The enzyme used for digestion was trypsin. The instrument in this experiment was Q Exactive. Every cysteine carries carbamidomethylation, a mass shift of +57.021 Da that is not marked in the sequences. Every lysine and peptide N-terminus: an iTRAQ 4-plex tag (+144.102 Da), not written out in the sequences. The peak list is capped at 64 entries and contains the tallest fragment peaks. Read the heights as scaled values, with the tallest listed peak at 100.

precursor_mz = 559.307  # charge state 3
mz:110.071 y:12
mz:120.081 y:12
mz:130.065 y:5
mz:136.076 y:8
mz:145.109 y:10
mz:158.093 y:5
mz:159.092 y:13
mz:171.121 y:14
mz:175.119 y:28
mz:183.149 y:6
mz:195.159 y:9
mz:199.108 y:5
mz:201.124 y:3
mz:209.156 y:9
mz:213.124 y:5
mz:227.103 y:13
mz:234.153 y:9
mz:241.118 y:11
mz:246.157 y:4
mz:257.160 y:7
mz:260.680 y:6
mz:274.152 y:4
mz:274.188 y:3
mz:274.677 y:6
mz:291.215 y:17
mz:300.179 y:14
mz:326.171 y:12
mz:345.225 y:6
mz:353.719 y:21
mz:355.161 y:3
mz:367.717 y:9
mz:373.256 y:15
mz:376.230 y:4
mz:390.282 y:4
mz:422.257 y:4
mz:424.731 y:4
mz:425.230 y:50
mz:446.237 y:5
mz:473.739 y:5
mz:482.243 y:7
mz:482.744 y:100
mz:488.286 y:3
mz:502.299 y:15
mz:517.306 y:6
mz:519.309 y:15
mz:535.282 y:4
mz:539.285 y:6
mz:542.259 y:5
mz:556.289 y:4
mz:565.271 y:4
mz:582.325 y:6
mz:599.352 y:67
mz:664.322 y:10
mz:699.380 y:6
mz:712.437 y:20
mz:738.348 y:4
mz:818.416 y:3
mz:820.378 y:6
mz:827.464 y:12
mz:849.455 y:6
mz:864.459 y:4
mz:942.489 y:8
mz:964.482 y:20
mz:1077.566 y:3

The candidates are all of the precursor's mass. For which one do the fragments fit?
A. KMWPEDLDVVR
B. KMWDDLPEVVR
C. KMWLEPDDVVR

B, which is KMWDDLPEVVR. Looking at matched b and y ions, we get 8 for A, 18 for B and 8 for C.

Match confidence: 99%
Matched peaks: b(5)++ at 482.744 | y(5)+ at 599.352 | b(4)++ at 425.230 | y(1)+ at 175.119 | b(5)+ at 964.482 | y(6)+ at 712.437 | y(3)+ at 373.256 | y(4)+ at 502.299 | y(5)++ at 300.179 | Imm-W at 159.092 | PE internal at 227.103 | y(7)+ at 827.464 | DLP internal at 326.171 | whole tag at 145.109 | b(1)++ at 209.156 | b(3)++ at 367.717 | y(8)+ at 942.489 | y(2)-NH3+ at 257.160 | y(5)-NH3+ at 582.325 | b(4)+ at 849.455 | b(2)++ at 274.677 | b(6)++ at 539.285 | PE-CO internal at 199.108 | y(1)-NH3+ at 158.093 | b(5)-H2O++ at 473.739 | b(6)+ at 1077.566 | y(2)+ at 274.188